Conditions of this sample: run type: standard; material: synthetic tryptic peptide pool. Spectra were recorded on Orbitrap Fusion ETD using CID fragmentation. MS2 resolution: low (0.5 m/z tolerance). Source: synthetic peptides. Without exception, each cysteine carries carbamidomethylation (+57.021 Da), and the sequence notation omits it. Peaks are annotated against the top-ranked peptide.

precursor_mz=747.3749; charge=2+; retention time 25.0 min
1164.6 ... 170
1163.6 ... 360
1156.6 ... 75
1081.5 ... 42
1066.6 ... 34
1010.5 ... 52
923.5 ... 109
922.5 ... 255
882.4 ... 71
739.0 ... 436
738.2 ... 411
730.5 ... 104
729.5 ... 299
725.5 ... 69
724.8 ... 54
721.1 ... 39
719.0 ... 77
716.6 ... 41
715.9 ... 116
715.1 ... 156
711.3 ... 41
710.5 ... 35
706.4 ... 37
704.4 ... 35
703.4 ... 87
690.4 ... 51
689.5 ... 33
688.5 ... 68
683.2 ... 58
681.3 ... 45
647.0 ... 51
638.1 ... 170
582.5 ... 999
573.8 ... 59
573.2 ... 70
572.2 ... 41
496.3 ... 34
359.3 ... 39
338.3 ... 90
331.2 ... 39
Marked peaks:
359.3	y3
688.5	y6
922.5	y8
1066.6	y10
1163.6	y11
582.5	y11 2+
647.0	y12 2+
690.4	y13 2+
331.2	b3
572.2	b6
638.1	y12-H2O 2+
738.2	p-H2O 2+
689.5	y6 iso1
923.5	y8 iso1
1164.6	y11 iso1
Top candidate: NSEPGSPHSLEALR
ID confidence: 99%
Other possibilities: none close
Modified residues: none
Elemental formula: C62H100N20O23
Theoretical neutral mass: 1492.7270 Da
Precursor mass error: +5.5 ppm
Intensity explained: 56%
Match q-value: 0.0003
Neutral mass: 1492.735 Da
Residues the ladder does not order: G5-S6, P7-H8, S9-E11, A12-R14